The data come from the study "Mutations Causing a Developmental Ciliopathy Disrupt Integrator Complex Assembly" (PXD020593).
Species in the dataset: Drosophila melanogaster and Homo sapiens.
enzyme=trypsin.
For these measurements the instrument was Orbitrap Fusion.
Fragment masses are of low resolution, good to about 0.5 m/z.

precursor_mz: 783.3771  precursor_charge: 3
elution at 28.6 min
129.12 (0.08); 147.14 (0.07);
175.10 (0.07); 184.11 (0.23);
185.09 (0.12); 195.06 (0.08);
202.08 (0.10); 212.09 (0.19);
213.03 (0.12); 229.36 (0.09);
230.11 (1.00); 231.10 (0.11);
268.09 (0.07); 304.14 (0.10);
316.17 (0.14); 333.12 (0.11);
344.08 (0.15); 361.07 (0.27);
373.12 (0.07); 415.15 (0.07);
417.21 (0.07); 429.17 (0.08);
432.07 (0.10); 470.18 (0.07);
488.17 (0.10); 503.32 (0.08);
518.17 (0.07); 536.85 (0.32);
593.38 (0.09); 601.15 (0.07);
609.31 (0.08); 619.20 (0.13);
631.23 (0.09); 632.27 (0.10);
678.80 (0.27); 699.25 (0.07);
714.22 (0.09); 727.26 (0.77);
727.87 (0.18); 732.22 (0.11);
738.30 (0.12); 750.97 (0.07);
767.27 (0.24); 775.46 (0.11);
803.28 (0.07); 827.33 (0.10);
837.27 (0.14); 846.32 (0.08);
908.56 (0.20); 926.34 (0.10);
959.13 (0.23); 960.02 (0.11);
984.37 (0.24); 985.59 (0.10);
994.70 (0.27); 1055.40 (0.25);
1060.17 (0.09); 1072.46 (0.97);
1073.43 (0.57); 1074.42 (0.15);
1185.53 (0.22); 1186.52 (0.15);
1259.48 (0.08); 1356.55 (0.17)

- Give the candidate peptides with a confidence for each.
  DNMATSDLSDILPEDVEEKVK
Reliability: near certain, 99%
Other contenders: none in contention

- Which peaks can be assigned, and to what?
  129.12 y1-H2O, 147.14 y1, 202.08 a2, 212.09 b2-H2O, 230.11 b2, 333.12 a3, 344.08 b3-NH3, 361.07 b3, 415.15 b4-NH3, 432.07 b4, 488.17 y8++, 503.32 y4, 536.85 y9++, 593.38 y10++, 632.27 y5, 750.97 y13++, 846.32 y7, 908.56 y16++, 959.13 y17++, 994.70 y18++, 1055.40 y9-NH3, 1060.17 y19++, 1072.46 y9, 1073.43 y9 isotope, 1185.53 y10, 1186.52 y10 isotope, 1259.48 b12-NH3

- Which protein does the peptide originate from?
  Nucleolar protein 58 (nop5, Q9VM69, Drosophila melanogaster), residues 216 to 236; the same sequence is also encoded elsewhere (other genes: 1).

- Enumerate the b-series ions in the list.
  b2, b3 and b4.

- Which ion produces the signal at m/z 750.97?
  The peak at m/z 750.97 comes from y13++, that is, the last 13 residues (SDILPEDVEEKVK), charge 2+.